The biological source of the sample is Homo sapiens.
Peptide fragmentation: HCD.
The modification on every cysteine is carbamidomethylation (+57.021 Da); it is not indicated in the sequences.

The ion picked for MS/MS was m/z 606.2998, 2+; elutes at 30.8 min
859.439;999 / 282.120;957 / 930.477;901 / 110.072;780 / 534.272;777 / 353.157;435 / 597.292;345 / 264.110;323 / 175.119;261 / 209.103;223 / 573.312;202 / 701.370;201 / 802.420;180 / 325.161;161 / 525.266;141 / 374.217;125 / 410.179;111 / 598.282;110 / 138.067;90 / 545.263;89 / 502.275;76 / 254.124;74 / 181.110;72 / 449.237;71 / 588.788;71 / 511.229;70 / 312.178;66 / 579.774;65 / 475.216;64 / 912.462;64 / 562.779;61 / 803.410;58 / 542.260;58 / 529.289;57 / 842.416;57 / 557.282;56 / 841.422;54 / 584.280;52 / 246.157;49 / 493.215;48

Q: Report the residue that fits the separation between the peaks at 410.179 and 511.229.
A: The separation is 101.050, consistent with threonine (T) at residue mass 101.048.

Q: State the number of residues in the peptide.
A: 13 amino acid residues.

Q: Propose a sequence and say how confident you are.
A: SGHAGTQAQGAAR (near certain)

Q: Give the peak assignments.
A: 110.072 (Imm-H) | 175.119 (y1) | 181.110 (int(HA-28)) | 209.103 (int(HA)) | 246.157 (y2) | 254.124 (a3) | 264.110 (b3-18) | 282.120 (b3) | 325.161 (a4) | 353.157 (b4) | 374.217 (y4) | 410.179 (b5) | 475.216 (b11-17^2+) | 493.215 (b6-18) | 502.275 (y5) | 511.229 (b6) | 525.266 (y11-18^2+) | 534.272 (y11^2+) | 562.779 (y12^2+) | 573.312 (y6) | 597.292 (parent-18^2+) | 701.370 (y7) | 802.420 (y8) | 841.422 (y9-18) | 842.416 (y9-17) | 859.439 (y9) | 912.462 (y10-18) | 930.477 (y10)

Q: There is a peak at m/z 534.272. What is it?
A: m/z 534.272 is due to y11^2+, that is, the last 11 residues (HAGTQAQGAAR), charge 2+.

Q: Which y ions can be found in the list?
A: y1, y2, y4, y5, y6, y7, y8, y9, y10, y11 and y12.

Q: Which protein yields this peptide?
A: Thymidine phosphorylase (TYMP, P19971), residues 317 to 329.

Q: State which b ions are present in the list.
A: b3, b4, b5 and b6.